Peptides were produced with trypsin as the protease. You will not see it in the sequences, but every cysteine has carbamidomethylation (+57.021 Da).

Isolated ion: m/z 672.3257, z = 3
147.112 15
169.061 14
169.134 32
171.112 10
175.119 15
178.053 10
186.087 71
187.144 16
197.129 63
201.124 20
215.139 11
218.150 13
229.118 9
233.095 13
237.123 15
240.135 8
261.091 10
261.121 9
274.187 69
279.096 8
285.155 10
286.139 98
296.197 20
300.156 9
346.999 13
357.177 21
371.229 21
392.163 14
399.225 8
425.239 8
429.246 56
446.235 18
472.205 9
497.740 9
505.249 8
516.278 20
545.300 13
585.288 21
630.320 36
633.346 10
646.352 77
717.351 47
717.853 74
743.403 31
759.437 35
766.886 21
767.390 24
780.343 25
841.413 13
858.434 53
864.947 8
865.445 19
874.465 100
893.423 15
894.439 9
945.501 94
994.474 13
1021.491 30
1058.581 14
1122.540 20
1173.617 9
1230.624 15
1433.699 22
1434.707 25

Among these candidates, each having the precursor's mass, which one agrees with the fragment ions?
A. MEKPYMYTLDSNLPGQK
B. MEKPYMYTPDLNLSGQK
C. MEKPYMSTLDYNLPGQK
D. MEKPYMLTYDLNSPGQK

Which one? D, MEKPYMLTYDLNSPGQK. b and y ions that find a matching peak: 7 for A, 7 for B, 4 for C and 13 for D.

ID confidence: 99%
Peak labels: y1+ 147.112 | y4+ 429.246 | y5+ 516.278 | y6+ 630.320 | y7+ 743.403 | y8+ 858.434 | y9+ 1021.491 | y10+ 1122.540 | b2+ 261.091 | b6+ 780.343 | b7+ 893.423 | b8+ 994.474 | b8++ 497.740 | y8-NH3+ 841.413 | a2+ 233.095 | internal PYM 392.163 | internal PYML 505.249